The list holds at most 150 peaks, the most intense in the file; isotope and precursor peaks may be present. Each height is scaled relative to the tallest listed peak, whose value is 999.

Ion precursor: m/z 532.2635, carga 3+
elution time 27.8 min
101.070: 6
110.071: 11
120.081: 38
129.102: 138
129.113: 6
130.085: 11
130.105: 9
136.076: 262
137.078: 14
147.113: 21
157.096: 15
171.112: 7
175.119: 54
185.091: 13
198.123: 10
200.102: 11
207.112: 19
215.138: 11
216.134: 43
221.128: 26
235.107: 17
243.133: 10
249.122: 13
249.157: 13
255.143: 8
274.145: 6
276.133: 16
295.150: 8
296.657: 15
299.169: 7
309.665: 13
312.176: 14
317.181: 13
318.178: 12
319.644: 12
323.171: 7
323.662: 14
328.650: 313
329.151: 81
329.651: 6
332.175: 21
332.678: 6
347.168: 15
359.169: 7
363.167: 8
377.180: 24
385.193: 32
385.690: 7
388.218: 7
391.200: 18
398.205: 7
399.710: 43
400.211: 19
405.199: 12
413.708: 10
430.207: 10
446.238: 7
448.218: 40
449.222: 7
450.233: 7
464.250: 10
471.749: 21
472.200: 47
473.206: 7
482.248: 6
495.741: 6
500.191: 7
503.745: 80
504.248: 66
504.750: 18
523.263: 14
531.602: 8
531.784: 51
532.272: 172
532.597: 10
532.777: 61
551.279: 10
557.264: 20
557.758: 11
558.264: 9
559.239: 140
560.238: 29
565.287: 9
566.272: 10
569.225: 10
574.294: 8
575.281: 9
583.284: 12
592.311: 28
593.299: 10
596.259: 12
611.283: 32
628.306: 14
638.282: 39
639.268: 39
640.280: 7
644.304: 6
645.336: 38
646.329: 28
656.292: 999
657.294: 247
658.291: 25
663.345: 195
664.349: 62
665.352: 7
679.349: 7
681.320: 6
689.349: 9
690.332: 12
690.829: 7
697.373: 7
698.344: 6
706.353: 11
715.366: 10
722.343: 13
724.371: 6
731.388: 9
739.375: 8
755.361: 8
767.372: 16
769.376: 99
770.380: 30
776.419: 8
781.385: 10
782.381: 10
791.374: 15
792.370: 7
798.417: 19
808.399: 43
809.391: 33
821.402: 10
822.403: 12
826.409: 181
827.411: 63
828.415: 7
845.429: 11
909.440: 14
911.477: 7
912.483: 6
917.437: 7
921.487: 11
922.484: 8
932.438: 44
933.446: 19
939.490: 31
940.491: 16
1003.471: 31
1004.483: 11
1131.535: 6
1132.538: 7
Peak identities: 175.12 (y1); 312.18 (y2); 559.24 (y4); 656.29 (y5); 328.65 (y5^2); 769.38 (y6); 385.19 (y6^2); 932.44 (y7); 1003.47 (y8); 1131.54 (y9); 566.27 (y9^2); 690.33 (y11^2); 216.13 (b2); 317.18 (b3); 464.25 (b4); 592.31 (b5); 296.66 (b5^2); 663.35 (b6); 332.18 (b6^2); 826.41 (b7); 413.71 (b7^2); 939.49 (b8); 295.15 (y2-NH3); 638.28 (y5-H2O); 639.27 (y5-NH3); 319.64 (y5-H2O^2); 557.26 (y9-H2O^2); 557.76 (y9-NH3^2); 681.32 (y11-H2O^2); 198.12 (b2-H2O); 299.17 (b3-H2O); 446.24 (b4-H2O); 574.29 (b5-H2O); 575.28 (b5-NH3); 645.34 (b6-H2O); 323.17 (b6-H2O^2); 323.66 (b6-NH3^2); 808.40 (b7-H2O); 405.20 (b7-NH3^2); 921.49 (b8-H2O); 798.42 (a7); 157.10 (int. PS-CO); 185.09 (int. PS); 200.10 (int. QA); 207.11 (int. AY-CO); 221.13 (int. TF-CO); 235.11 (int. AY); 249.12 (int. TF); 276.13 (int. FQ); 347.17 (int. FQA); 359.17 (int. TFQ-H2O); 363.17 (int. QAY); 377.18 (int. TFQ); 448.22 (int. TFQA); 101.07 (immonium Q); 110.07 (immonium H); 120.08 (immonium F); 129.11 (immonium R); 136.08 (immonium Y); 137.08 (immonium Y M+1); 329.15 (y5^2 M+1); 329.65 (y5^2 M+2); 332.68 (b6^2 M+1); 449.22 (int. TFQA M+1); 558.26 (y9-NH3^2 M+1); 560.24 (y4 M+1); 657.29 (y5 M+1); 664.35 (b6 M+1); 665.35 (b6 M+2); 690.83 (y11^2 M+1); 770.38 (y6 M+1); 827.41 (b7 M+1); 828.42 (b7 M+2); 922.48 (b8-H2O M+1); 933.45 (y7 M+1); 940.49 (b8 M+1); 1004.48 (y8 M+1); 1132.54 (y9 M+1)
Top hit: SKTFQAYLPSC(cam)HR, almost certain
Modified residues: carbamidomethylation on C11
Calculated monoisotopic mass: 1593.7722 Da
Precursor error: -2.2 ppm
Explained intensity: 73%
Bonds covered: 10 of 12
Neutral mass: 1593.769 Da

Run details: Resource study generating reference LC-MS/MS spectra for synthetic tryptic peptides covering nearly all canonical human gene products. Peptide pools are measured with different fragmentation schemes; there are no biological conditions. Sample details: run type: standard. The technique used to fragment the peptides was HCD. Material: synthetic peptides.